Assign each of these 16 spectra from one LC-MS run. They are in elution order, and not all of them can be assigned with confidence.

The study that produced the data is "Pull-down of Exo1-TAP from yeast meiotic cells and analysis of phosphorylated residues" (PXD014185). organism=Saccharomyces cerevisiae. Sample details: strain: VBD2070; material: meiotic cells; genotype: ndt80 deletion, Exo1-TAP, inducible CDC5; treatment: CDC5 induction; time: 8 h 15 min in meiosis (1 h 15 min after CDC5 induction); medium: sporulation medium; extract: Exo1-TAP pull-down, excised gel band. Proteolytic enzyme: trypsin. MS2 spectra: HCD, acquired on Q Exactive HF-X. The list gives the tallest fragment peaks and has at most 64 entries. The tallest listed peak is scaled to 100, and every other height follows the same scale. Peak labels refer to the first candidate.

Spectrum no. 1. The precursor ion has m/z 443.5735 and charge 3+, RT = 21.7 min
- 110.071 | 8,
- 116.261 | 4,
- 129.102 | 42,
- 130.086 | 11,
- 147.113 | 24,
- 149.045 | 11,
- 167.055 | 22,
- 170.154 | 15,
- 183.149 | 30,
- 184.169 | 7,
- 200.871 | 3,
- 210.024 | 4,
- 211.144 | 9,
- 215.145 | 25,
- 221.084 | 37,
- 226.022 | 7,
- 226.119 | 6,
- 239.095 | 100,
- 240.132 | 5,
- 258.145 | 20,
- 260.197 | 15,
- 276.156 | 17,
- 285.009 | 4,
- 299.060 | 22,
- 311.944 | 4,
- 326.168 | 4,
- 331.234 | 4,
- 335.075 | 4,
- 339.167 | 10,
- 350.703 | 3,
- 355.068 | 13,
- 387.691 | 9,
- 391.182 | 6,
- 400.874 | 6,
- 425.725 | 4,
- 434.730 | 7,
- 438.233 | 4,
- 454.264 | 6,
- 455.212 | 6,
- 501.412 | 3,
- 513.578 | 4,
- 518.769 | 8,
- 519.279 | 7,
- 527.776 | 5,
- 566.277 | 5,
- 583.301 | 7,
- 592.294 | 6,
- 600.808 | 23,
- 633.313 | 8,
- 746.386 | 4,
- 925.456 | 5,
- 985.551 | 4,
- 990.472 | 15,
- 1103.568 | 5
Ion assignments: y1 = 147.113; y2 = 276.156; y3 = 391.182; y4 = 519.279; y5 = 633.313; y7^2+ = 438.233; y8 = 990.472; y9 = 1103.568; y10^2+ = 600.808; y10^3+ = 400.874; b4 = 454.264; b5 = 583.301; y1-H2O = 129.102; y1-NH3 = 130.086; y2-H2O = 258.145; y10-NH3^2+ = 592.294; b5-NH3 = 566.277; b9-NH3^2+ = 518.769; int PID = 326.168; int PIDE = 455.212
Putative IDs:
  KPIDELNKDEK, almost certain

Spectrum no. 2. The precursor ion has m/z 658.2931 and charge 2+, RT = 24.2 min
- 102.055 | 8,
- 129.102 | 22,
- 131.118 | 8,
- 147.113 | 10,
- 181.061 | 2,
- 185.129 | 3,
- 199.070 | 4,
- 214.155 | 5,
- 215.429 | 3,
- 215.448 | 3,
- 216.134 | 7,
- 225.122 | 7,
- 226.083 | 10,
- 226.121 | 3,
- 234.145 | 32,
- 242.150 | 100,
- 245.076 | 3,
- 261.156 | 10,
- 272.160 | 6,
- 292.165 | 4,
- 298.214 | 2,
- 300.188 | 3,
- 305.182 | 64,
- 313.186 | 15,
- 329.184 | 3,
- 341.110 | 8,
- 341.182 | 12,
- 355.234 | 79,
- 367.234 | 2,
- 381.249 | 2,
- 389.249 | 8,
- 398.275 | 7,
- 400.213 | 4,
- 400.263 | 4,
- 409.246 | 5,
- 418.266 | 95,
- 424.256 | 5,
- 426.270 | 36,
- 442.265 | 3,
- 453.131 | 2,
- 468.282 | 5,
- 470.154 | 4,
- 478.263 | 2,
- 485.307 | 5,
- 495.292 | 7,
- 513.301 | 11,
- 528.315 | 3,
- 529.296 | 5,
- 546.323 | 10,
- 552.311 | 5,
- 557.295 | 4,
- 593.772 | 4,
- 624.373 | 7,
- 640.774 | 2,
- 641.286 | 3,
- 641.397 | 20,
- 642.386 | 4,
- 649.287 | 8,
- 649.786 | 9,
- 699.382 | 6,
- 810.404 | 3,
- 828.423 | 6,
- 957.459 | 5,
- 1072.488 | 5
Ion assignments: y1 = 147.113; y2 = 261.156; y3 = 389.249; y4 = 552.311; y5 = 699.382; y6 = 828.423; y7 = 957.459; y8 = 1072.488; y9^2+ = 593.772; y1-H2O = 129.102; y6-H2O = 810.404; b2-H2O = 226.083; b3-H2O = 341.110; b4-H2O = 470.154; a1 = 102.055; precursor-H2O^2+ = 649.287; precursor-NH3^2+ = 649.786
Putative IDs:
  ENDEEFYKNK, highly likely

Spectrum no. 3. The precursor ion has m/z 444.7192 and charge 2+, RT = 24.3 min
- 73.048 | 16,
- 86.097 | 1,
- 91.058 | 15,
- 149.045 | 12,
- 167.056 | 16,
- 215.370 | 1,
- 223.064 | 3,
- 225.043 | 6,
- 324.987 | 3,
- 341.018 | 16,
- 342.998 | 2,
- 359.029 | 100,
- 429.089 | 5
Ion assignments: immonium L/I = 86.097
Putative IDs:
  ESIEDPAK, about even

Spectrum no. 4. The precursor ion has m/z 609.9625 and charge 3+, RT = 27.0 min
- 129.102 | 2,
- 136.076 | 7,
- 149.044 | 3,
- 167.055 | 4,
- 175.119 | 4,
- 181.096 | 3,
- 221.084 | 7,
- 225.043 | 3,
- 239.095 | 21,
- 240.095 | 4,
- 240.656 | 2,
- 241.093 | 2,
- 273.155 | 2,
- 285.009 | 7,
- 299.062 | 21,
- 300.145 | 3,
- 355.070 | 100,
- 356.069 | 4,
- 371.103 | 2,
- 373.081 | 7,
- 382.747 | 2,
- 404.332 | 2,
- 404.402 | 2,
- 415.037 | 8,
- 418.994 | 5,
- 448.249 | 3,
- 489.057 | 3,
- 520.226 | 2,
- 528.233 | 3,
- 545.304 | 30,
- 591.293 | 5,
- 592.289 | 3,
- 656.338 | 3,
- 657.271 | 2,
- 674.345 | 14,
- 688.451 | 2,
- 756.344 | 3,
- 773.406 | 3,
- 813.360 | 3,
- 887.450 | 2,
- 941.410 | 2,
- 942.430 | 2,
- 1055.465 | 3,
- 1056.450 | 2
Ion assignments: y1 = 175.119; y4 = 448.249; y5 = 545.304; y5^2+ = 273.155; y6 = 674.345; y7 = 773.406; y8 = 887.450; b5 = 657.271; b6 = 756.344; b7 = 813.360; b8 = 941.410; b9 = 1055.465; b9^2+ = 528.233; y6-H2O = 656.338; immonium Y = 136.076
Putative IDs:
  YQNHNVGQNVEPSSVR, almost certain

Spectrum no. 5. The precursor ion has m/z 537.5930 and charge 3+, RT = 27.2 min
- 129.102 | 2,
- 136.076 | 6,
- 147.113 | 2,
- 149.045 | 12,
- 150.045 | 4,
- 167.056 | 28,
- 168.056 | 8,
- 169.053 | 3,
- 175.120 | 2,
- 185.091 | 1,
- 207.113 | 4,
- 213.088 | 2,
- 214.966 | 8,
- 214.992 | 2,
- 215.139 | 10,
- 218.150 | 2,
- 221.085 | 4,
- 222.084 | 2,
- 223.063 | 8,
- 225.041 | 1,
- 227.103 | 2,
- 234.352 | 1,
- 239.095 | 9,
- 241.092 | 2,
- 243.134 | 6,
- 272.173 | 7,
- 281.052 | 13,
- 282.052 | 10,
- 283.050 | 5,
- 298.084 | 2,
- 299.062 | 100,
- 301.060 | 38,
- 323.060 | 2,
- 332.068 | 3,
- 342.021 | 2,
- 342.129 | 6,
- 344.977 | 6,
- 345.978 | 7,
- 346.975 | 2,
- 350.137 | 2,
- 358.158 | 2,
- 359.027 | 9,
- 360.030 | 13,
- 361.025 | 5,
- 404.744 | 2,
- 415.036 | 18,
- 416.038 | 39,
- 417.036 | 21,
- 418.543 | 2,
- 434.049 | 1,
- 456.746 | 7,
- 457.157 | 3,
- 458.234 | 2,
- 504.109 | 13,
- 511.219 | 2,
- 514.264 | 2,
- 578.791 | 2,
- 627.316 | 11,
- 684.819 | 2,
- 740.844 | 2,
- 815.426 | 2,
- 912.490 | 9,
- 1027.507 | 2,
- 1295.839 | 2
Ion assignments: y1 = 175.120; y2 = 272.173; y4 = 458.234; y8 = 815.426; y9 = 912.490; y9^2+ = 456.746; y10 = 1027.507; y10^2+ = 514.264; y11^2+ = 578.791; y12^2+ = 627.316; y12^3+ = 418.543; y13^2+ = 684.819; b2 = 243.134; b3 = 358.158; y14-NH3^2+ = 740.844; a2 = 215.139
Putative IDs:
  IEDPEDPAASKGEPR, highly likely

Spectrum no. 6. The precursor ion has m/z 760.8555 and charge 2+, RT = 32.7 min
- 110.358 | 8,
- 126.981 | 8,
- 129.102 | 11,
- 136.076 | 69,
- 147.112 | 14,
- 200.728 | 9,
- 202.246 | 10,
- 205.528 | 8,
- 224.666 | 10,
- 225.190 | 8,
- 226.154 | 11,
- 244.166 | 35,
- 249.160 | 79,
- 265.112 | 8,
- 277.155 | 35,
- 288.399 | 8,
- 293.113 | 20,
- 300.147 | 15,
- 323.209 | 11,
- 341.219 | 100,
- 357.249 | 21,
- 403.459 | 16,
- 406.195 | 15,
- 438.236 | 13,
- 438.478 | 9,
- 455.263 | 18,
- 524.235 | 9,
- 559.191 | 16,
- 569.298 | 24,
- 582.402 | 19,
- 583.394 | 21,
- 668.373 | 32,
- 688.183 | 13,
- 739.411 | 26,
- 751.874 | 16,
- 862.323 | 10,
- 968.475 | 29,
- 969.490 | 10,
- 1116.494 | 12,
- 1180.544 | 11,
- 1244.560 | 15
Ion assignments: y1 = 147.112; y2 = 244.166; y3 = 341.219; y4 = 455.263; y5 = 569.298; y6 = 668.373; y7 = 739.411; y9 = 968.475; y11 = 1244.560; b2 = 277.155; b3 = 406.195; y1-H2O = 129.102; y2-H2O = 226.154; y3-H2O = 323.209; y4-NH3 = 438.236; b10-CH4SO = 1116.494; a2 = 249.160; int YE = 293.113; immonium Y = 136.076
Putative IDs:
  LYEM[Oxidation]DNAVNNPPK, almost certain

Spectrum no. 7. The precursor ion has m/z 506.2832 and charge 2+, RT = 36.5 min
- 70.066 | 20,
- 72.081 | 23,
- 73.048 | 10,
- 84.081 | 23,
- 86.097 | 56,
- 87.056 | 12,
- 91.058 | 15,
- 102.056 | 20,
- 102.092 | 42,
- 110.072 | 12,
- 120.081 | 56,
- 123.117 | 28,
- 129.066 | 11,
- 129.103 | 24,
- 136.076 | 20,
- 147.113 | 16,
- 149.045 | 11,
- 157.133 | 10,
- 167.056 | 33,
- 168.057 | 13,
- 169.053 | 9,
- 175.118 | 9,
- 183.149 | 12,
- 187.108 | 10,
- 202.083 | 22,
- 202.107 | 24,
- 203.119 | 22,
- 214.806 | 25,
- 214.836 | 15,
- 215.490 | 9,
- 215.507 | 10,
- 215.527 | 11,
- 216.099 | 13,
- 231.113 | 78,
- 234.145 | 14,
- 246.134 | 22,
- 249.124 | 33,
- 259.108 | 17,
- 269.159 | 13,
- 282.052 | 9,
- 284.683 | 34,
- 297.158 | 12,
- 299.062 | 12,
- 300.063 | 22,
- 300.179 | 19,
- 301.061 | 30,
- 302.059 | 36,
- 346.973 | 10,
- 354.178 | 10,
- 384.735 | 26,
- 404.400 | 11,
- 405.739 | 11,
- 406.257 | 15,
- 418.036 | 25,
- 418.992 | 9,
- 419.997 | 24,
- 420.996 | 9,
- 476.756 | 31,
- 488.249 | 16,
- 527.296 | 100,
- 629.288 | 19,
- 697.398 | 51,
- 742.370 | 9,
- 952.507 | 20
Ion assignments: y1 = 175.118; y5 = 527.296; y7 = 697.398; b2 = 129.066; b3 = 216.099; b4-H2O = 297.158; b5-H2O = 354.178; immonium P = 70.066; immonium V = 72.081; immonium L/I = 86.097
Putative IDs:
  AGSVGIPGTPR, almost certain

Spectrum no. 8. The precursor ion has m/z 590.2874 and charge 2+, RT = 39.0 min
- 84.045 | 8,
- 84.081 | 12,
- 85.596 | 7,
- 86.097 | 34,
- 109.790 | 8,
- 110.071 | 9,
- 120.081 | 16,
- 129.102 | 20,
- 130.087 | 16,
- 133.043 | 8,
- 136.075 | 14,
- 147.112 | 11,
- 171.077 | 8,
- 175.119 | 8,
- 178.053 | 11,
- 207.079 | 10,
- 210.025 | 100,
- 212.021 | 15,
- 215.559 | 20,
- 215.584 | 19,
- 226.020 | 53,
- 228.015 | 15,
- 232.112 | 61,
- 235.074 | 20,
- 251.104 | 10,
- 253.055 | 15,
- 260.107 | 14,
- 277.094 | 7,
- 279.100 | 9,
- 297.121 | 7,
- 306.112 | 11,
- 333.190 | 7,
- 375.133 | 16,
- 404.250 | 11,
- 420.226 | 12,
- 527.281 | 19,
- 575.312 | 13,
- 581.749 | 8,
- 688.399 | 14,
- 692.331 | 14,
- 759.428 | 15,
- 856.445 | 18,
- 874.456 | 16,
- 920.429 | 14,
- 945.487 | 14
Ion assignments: y1 = 175.119; y3 = 333.190; y5 = 575.312; y6 = 688.399; y7 = 759.428; y8 = 874.456; y9 = 945.487; b2 = 235.074; b3 = 306.112; y8-H2O = 856.445; b2-CH4SO = 171.077; a2 = 207.079; immonium E-H2O = 84.045; immonium L/I = 86.097
Putative IDs:
  M[Oxidation]SADAIEIASR, almost certain

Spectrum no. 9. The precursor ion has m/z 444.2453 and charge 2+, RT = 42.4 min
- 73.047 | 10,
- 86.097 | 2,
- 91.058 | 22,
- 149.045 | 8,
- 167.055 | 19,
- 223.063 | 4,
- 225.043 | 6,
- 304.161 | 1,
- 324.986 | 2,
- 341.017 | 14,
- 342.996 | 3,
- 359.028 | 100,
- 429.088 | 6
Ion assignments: y2 = 304.161; immonium L/I = 86.097
Putative IDs:
  EILLDER, about even

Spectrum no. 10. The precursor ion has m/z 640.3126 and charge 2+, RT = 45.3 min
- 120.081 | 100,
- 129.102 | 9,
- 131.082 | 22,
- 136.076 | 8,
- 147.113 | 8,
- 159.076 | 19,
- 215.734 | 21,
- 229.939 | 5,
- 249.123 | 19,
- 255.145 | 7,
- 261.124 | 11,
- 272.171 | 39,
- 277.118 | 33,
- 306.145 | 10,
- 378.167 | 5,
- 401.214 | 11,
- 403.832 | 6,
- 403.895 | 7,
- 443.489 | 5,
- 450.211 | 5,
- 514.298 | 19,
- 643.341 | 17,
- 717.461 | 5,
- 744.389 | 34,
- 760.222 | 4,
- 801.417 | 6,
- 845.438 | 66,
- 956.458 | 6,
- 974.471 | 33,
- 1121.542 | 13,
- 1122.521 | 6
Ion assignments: y2 = 272.171; y3 = 401.214; y4 = 514.298; y5 = 643.341; y6 = 744.389; y7 = 845.438; y8 = 974.471; y9 = 1121.542; b2 = 159.076; b3 = 306.145; y2-NH3 = 255.145; a2 = 131.082; int FE-CO = 249.123; int FE = 277.118; int FET = 378.167; immonium F = 120.081
Putative IDs:
  SAFETTEIEPR, almost certain

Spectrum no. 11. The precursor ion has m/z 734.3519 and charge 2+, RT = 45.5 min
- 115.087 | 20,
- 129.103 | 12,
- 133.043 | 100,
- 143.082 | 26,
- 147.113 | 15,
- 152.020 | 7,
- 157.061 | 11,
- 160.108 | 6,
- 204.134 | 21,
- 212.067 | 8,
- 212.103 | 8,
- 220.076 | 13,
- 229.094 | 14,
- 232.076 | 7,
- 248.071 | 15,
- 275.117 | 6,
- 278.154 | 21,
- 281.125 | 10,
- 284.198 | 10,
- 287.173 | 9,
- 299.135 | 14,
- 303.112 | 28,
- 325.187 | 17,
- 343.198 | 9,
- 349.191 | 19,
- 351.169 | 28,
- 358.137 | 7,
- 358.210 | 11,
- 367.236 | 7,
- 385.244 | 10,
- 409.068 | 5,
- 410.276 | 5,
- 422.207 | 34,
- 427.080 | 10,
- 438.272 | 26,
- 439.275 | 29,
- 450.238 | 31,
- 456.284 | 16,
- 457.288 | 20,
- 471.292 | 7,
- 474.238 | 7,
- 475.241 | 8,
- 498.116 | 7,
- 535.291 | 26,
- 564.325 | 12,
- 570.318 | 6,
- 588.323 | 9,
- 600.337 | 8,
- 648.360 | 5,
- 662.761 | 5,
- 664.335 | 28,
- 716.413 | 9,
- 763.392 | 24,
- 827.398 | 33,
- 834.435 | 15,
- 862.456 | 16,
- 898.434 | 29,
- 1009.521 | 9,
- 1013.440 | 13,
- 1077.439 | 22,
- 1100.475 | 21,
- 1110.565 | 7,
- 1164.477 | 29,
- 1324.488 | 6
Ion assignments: y1 = 147.113; y6 = 648.360; y7 = 763.392; y8 = 862.456; y9 = 1009.521; y10 = 1110.565; b2 = 229.094; b3 = 358.137; y1-H2O = 129.103; y4-H2O = 456.284; b2-NH3 = 212.067
Putative IDs:
  NNETFVDSSVVEK, highly likely

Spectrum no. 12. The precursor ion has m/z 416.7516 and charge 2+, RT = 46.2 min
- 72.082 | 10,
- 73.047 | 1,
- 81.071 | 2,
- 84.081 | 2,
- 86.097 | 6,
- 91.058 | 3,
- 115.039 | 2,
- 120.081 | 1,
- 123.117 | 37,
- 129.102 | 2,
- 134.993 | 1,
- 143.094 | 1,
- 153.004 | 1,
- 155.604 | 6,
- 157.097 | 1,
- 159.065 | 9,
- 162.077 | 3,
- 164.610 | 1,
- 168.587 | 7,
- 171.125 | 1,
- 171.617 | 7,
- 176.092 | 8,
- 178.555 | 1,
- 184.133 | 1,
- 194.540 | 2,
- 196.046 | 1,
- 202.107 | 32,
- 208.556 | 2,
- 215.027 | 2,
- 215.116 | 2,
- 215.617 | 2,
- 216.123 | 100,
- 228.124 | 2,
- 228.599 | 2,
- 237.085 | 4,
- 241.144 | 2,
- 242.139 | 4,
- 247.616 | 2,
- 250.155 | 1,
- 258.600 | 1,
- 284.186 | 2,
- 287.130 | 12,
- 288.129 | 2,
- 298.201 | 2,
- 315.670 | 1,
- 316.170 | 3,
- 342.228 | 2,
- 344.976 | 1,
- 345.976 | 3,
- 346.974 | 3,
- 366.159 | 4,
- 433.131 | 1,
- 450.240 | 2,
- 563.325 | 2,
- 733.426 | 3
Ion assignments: y4 = 450.240; y5 = 563.325; y7 = 733.426; b2 = 157.097; a2 = 129.102; immonium V = 72.082; immonium K-NH3 = 84.081; immonium L/I = 86.097
Putative IDs:
  VGLITAMK, highly likely

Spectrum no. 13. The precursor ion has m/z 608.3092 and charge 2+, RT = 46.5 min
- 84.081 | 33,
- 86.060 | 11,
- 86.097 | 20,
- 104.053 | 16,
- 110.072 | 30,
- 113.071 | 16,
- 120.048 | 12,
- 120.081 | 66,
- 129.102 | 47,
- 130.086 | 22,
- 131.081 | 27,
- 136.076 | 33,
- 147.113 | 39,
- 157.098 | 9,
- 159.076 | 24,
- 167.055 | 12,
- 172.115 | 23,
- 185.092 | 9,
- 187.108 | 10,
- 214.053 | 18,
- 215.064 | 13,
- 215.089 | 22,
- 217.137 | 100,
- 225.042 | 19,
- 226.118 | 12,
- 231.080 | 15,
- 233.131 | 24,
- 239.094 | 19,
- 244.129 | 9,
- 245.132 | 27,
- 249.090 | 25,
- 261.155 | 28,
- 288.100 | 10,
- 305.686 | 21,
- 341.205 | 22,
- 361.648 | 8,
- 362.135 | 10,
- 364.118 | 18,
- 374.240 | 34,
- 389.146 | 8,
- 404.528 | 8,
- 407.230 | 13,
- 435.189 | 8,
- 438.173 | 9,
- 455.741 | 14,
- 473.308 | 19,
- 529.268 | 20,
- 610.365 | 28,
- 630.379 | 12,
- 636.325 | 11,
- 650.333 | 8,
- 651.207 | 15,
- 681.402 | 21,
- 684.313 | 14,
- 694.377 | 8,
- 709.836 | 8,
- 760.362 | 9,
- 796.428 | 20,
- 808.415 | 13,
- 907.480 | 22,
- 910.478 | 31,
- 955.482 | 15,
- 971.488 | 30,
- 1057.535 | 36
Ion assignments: y1 = 147.113; y3 = 407.230; y6 = 694.377; y7 = 808.415; y8 = 971.488; b2 = 245.132; y1-H2O = 129.102; y1-NH3 = 130.086; y6-CH4SO = 630.379; y8-CH4SO = 907.480; a2 = 217.137; int STVM[Oxidation] = 435.189; immonium K-NH3 = 84.081; immonium L/I = 86.097; immonium M = 104.053; immonium Y = 136.076
Putative IDs:
  MIYNSTVM[Oxidation]LK, almost certain
Probable co-eluting peptide: GTM[Oxidation]TM[Oxidation]DVFNDAHVLNK/3 at m/z 608.95, with b2 = 159.076; y2 = 261.155; y3 = 374.240; y4 = 473.308; y5 = 610.365; y6 = 681.402; y7 = 796.428; y9 = 1057.535

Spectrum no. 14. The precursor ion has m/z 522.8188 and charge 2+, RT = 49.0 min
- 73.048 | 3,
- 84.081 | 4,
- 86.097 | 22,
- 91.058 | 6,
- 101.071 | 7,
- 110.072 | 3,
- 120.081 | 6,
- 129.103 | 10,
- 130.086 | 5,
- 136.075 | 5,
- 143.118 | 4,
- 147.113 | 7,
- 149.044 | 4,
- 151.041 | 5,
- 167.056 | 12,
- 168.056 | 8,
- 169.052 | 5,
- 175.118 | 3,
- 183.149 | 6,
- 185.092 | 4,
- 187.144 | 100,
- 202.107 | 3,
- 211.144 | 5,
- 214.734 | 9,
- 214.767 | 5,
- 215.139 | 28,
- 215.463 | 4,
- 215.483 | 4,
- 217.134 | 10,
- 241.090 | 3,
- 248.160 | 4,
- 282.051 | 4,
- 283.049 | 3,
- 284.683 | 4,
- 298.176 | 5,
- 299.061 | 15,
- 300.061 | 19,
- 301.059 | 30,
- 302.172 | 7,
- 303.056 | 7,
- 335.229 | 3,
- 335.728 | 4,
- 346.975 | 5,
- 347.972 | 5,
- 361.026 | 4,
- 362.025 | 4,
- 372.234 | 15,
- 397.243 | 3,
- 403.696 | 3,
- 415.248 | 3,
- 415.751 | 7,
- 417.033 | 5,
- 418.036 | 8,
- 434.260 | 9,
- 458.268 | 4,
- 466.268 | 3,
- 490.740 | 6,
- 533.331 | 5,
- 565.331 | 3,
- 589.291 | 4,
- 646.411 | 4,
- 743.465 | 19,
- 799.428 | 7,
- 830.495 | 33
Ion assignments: y1 = 147.113; y2 = 248.160; y4 = 434.260; y5 = 533.331; y6 = 646.411; y7 = 743.465; y7^2+ = 372.234; y8 = 830.495; y8^2+ = 415.751; b2 = 215.139; b3 = 302.172; y1-H2O = 129.103; y1-NH3 = 130.086; a2 = 187.144; int PL-CO = 183.149; int SP = 185.092; int PL = 211.144; int ISP = 298.176; int SPLV = 397.243; immonium K-NH3 = 84.081; immonium L/I = 86.097
Putative IDs:
  TISPLVSVTK, almost certain

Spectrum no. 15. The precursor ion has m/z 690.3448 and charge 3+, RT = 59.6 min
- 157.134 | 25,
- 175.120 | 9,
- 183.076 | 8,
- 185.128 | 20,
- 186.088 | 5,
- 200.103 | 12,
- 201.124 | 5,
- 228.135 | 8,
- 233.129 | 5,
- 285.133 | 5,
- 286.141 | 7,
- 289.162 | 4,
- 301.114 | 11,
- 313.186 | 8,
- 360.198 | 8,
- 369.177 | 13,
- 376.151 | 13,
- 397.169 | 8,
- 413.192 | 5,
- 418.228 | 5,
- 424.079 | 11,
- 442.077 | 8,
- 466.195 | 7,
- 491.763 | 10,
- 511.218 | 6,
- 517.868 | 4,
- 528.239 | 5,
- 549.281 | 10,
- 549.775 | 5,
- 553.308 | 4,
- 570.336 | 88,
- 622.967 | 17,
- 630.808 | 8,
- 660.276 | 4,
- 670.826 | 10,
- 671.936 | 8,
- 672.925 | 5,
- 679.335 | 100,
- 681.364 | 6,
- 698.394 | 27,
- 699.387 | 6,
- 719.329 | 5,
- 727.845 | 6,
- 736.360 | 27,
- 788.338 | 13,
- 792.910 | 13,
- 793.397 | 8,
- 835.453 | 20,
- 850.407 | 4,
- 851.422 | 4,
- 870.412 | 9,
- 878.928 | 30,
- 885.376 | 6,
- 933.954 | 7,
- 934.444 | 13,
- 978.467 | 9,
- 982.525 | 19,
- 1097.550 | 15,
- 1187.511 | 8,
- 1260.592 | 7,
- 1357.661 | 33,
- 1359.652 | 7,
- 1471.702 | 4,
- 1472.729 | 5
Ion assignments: y1 = 175.120; y2 = 289.162; y3 = 360.198; y5 = 570.336; y6 = 698.394; y7 = 835.453; y7^2+ = 418.228; y8 = 982.525; y8^2+ = 491.763; y9 = 1097.550; y9^2+ = 549.281; y10 = 1260.592; y10^2+ = 630.808; y11 = 1357.661; y11^2+ = 679.335; y12 = 1471.702; y12^2+ = 736.360; y13^2+ = 792.910; y14^2+ = 850.407; y15^2+ = 878.928; y17^2+ = 978.467; b2 = 185.128; b3 = 313.186; y5-NH3 = 553.308; y6-NH3 = 681.364; y11-NH3^2+ = 670.826; y12-NH3^2+ = 727.845; y15-NH3^2+ = 870.412; y16-H2O^2+ = 933.954; y16-NH3^2+ = 934.444; a2 = 157.134; int QG = 186.088; int AQ = 200.103; int LN = 228.135; int FH = 285.133; int GDL = 286.141; int QGD = 301.114; int PYD = 376.151; int FHQ = 413.192; int PYDFH = 660.276; int PYDFHQ = 788.338
Putative IDs:
  IAQGDLNPYDFHQPLANR, almost certain

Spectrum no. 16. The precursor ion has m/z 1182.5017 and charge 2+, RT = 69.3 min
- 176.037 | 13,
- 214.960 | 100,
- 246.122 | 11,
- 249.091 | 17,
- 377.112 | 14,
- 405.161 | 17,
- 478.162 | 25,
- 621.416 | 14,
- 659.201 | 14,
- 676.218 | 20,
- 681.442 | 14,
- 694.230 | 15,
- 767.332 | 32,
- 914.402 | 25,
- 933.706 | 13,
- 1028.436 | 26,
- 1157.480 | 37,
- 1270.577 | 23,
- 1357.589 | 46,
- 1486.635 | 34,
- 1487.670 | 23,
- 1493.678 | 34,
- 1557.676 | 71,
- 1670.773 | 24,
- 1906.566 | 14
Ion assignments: y6 = 767.332; y7 = 914.402; y8 = 1028.436; y9 = 1157.480; y10 = 1270.577; y11 = 1357.589; y12 = 1486.635; y13 = 1557.676; y14 = 1670.773; b2 = 249.091; b4 = 478.162; b6 = 694.230; y13-CH4SO = 1493.678; b6-H2O = 676.218; int M[Oxidation]ND = 377.112
Putative IDs:
  TM[Oxidation]NDSEIAESLENFSTQM[Oxidation]ER, almost certain